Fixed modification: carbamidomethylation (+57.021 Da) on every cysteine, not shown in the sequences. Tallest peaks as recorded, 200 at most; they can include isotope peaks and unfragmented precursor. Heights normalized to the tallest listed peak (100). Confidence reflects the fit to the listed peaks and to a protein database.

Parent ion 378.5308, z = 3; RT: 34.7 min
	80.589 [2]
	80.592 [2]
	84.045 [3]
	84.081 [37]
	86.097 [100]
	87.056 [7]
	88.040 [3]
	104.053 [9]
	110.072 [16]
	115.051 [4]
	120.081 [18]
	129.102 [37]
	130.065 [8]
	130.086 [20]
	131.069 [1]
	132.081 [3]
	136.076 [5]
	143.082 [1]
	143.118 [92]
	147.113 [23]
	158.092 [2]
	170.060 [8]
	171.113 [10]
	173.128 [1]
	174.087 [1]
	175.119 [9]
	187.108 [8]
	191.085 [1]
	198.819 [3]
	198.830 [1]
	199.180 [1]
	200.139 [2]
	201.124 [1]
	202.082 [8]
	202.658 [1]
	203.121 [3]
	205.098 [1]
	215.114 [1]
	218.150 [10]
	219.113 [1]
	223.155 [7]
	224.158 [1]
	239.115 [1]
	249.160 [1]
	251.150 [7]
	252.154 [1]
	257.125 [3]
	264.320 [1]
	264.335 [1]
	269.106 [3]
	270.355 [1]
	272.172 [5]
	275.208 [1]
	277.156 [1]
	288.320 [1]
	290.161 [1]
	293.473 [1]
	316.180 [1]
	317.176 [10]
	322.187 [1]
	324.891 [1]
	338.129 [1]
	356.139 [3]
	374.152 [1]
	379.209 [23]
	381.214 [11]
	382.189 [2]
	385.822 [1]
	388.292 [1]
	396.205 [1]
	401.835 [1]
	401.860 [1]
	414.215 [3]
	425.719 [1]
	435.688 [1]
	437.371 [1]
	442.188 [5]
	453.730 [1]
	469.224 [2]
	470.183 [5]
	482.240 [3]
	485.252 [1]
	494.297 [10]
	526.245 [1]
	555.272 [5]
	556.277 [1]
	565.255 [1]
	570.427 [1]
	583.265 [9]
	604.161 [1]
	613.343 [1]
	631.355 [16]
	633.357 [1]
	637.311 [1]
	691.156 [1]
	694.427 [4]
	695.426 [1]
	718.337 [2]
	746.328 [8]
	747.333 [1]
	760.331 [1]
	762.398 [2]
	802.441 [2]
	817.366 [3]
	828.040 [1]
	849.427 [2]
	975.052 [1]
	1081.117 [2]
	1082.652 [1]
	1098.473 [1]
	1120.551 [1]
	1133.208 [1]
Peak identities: 147.113 [y1 +K], 218.150 [y2 +A], 381.214 [y3 +Y], 494.297 [y4 +L], 631.355 [y5 +H], 316.180 [y5^2], 762.398 [y6 +M], 849.427 [y7 +S], 453.730 [y8^2 +G], 482.240 [y9^2 +G], 171.113 [b2 +GL], 129.102 [y1-H2O], 130.086 [y1-NH3], 201.124 [y2-NH3], 143.118 [a2], 200.139 [a3], 87.056 [int(GG-CO)], 115.051 [int(GG)], 202.082 [int(GGS)], 223.155 [int(HL-CO)], 249.160 [int(LY-CO)], 251.150 [int(HL)], 269.106 [int(MH)], 277.156 [int(LY)], 338.129 [int(SMH-H2O)], 356.139 [int(SMH)], 382.189 [int(MHL)], 414.215 [int(HLY)], 469.224 [int(SMHL)], 485.252 [int(HLYA)], 84.081 [immonium K-NH3], 86.097 [immonium L/I], 104.053 [immonium M], 110.072 [immonium H], 136.076 [immonium Y], 224.158 [int(HL-CO)+i], 252.154 [int(HL)+i]
Leading candidate: GLGGSMHLYAK
Conf.: confident
Molecular formula: C50H80N14O14S
Calculated monoisotopic mass: 1132.5699 Da
Mass error: +0.6 ppm
Share of listed intensity explained: 69%
Bond coverage: 9 of 10
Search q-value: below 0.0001
Neutral mass: 1132.571 Da

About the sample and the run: Source species: Schistosoma mansoni. Protein cleavage by trypsin.